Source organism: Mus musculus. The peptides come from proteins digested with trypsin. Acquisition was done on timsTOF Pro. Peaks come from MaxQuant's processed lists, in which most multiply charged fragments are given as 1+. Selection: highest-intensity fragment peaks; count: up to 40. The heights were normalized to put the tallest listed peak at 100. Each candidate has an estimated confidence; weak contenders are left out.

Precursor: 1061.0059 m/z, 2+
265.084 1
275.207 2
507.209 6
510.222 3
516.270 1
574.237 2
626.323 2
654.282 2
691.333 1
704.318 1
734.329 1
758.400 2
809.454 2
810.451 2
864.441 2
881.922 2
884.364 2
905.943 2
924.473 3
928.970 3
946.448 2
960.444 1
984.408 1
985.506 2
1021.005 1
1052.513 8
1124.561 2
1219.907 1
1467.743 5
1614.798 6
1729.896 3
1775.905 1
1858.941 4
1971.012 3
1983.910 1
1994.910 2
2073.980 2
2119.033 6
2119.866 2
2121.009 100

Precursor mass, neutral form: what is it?
The calculation (m/z − 1.00728) × 2 returns 2119.997 Da.

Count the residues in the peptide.
The peptide has 17 residues.

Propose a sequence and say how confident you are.
C[Trioxidation]LELFTELAEDKENYKK (0.90)

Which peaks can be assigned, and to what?
2121.01 → prec+
1052.51 → prec-NH3++
1614.80 → y13+
507.21 → b4+
1467.74 → y12+
924.47 → y7+
928.97 → y15++
864.44 → y14++
1124.56 → y9+
985.51 → y16++
654.28 → b5+
884.36 → b7+
275.21 → y2+
809.45 → y6+
265.08 → b2+

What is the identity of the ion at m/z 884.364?
It is b7+ at m/z 884.364: the first 7 residues (CLELFTE), charge 1+.

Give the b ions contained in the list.
b2, b4, b5 and b7.

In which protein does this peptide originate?
Heat shock protein HSP 90-alpha (Hsp90aa1, P07901), residues 421 to 437.